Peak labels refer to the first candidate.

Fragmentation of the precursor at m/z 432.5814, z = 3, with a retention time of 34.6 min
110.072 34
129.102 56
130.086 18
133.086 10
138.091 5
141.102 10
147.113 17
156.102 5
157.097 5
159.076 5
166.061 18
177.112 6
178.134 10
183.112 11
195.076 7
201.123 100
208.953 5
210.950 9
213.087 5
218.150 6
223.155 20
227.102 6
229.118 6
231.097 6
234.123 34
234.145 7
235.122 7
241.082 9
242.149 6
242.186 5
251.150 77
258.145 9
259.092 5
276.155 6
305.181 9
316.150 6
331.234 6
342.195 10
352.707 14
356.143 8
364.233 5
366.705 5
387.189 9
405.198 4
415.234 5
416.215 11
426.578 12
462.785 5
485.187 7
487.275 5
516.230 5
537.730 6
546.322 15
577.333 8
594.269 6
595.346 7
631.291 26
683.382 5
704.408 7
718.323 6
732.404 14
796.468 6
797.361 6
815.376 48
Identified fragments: y1 (147.113) | y2 (234.145) | y3 (305.181) | y5 (546.322) | y6 (683.382) | y6^2 (342.195) | y7 (796.468) | y8^2 (462.785) | b2 (259.092) | y1-18 (129.102) | y1-17 (130.086) | y4-18 (415.234) | y4-17 (416.215) | b2-18 (241.082) | b5-18 (595.346) | b6-18 (732.404) | b6-18^2 (366.705) | b8-18^2 (487.275) | a2 (231.097) | p-18^3 (426.578) | internal LHL (364.233) | imm H (110.072)
Top candidate: EELKLHLQASK [99%]
Monoisotopic mass: 1294.7245 Da | Mass error: -1.6 ppm | Bond coverage: 8 of 10 | Protein match: Trafficking kinesin-binding protein 2 (TRAK2, O60296) | Residues: 306-316 | Organism: Homo sapiens | Neutral mass: 1294.722 Da | Order not shown by the fragments: L7-Q8

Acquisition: Derived from Homo sapiens. Peptides were generated by digestion with trypsin. How were the ions fragmented? By HCD.